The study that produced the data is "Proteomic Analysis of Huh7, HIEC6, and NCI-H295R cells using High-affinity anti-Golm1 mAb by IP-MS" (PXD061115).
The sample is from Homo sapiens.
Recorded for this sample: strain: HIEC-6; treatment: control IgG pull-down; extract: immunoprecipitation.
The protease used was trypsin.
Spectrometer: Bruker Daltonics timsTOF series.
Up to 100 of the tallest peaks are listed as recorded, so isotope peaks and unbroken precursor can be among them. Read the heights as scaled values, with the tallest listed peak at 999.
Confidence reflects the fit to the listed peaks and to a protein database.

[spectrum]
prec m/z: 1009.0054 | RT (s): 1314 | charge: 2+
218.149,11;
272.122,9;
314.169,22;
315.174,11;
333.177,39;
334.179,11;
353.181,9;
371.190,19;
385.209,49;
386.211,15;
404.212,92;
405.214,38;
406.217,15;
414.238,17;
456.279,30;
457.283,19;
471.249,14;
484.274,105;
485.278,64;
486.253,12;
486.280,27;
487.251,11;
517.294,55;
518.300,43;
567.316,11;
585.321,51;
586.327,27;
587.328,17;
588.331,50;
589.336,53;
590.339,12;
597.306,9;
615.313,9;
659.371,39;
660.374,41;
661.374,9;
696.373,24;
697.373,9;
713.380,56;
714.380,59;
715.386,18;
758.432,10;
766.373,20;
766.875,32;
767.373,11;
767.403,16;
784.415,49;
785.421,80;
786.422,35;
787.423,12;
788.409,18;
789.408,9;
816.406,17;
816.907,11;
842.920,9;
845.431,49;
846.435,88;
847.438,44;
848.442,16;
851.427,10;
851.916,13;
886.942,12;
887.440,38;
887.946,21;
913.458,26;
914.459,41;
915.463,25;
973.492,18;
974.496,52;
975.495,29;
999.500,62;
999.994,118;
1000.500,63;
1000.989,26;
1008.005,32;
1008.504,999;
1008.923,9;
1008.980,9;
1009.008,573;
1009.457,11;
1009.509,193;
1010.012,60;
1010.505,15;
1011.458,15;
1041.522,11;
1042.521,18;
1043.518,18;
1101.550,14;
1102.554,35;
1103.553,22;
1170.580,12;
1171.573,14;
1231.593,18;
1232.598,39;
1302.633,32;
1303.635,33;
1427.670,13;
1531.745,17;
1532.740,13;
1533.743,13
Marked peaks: no ion series assigned
Putative peptide: no reliable match